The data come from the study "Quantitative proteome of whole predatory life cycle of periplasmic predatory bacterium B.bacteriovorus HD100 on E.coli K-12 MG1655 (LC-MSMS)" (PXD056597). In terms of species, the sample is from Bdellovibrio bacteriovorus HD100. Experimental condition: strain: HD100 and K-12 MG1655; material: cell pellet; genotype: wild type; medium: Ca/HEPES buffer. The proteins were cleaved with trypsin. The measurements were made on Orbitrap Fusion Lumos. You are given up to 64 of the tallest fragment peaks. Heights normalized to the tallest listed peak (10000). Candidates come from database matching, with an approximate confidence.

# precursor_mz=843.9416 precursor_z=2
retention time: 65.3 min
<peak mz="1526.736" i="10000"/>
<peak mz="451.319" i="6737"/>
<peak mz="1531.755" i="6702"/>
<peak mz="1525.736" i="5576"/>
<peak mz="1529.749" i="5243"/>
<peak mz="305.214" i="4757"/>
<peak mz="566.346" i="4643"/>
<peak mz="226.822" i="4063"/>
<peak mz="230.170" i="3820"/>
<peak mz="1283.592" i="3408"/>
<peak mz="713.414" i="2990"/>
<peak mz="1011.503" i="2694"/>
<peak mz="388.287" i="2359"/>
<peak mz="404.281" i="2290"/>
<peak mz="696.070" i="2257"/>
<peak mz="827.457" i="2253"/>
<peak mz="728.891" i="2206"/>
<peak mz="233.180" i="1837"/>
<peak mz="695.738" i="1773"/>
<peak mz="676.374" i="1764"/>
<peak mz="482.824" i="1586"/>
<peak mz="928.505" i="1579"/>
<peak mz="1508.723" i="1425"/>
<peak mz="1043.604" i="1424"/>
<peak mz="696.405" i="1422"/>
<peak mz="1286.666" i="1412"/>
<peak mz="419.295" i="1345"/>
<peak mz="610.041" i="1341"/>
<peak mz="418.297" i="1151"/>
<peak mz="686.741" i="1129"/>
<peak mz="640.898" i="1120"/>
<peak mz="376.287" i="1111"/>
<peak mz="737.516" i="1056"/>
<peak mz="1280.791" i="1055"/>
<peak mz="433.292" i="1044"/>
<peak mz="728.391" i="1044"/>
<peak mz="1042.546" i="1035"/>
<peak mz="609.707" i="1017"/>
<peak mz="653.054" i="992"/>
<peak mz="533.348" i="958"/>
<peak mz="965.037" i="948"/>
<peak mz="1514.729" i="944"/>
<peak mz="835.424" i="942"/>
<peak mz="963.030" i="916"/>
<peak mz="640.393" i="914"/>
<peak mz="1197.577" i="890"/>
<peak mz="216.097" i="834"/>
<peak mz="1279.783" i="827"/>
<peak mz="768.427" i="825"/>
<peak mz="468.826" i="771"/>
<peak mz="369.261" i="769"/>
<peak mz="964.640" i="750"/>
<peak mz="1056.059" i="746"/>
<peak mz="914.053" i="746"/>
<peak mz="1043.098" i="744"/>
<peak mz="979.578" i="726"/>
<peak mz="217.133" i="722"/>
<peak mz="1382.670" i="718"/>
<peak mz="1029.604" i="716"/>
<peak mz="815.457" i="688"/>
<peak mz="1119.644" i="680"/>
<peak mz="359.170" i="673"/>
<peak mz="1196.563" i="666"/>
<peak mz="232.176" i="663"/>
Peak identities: y5 676.374 | y9 1196.563 | y10 +S 1283.592 | b1 +(tmtpro)-V 404.281 | b6 1011.503 | b7 +W 1197.577 | a1 376.287 | precursor-NH3²⁺ 835.424 | intact tag 305.214
Suggested sequence: (tmtpro)-VSNYNEWITTR
Reliability: strong, 90%
Molecular formula: C69[13C]7H116N18[15N]2O23
Matched intensity: 15%
Bonds covered: 4 of 10
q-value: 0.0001
From protein: Uncharacterized protein (Bd0086, Q6MRJ3)
Residues: 167-177
Organism: Bdellovibrio bacteriovorus
Observed mass: 1685.869 Da
Order not fixed by the main ion series: N3-E6, I8-R11